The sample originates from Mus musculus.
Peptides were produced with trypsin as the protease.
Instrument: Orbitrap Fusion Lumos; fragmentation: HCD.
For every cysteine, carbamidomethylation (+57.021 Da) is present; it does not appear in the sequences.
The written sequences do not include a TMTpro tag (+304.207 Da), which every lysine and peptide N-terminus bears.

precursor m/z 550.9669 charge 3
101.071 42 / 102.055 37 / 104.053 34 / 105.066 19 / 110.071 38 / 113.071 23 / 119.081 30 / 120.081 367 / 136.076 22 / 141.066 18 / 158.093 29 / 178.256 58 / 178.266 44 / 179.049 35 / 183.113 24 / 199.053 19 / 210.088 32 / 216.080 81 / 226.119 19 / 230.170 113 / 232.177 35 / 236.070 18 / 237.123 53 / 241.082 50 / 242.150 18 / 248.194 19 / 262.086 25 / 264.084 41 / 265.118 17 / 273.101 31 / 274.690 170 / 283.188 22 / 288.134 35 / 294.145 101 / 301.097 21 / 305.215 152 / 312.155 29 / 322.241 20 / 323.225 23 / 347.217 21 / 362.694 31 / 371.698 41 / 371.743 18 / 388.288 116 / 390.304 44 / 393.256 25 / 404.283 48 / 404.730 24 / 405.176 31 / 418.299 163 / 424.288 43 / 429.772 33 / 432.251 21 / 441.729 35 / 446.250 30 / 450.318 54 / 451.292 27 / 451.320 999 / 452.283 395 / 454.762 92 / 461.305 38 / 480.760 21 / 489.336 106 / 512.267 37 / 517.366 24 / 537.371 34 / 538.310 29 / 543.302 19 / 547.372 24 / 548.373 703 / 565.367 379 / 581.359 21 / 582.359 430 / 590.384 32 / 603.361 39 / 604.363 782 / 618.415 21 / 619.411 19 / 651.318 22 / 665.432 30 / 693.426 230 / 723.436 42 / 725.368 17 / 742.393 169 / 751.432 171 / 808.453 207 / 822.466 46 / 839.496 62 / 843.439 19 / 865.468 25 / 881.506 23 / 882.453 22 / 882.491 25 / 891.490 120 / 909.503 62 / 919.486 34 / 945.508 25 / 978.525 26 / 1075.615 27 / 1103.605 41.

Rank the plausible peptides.
LADFGTCMK, very strong

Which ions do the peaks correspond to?
mz,ion
451.320,y1
604.363,b3
582.359,y2
120.081,imm. F
808.453,b5
751.432,b4
742.393,y3
418.299,b1
305.215,whole tag
891.490,b6-H2O
489.336,b2
909.503,b6
390.304,a1
723.436,a4
371.698,y3++
441.729,y5-H2O++
104.053,imm. M
262.086,int TC
881.506,a6
882.453,y5-H2O
843.439,y4
725.368,y3-NH3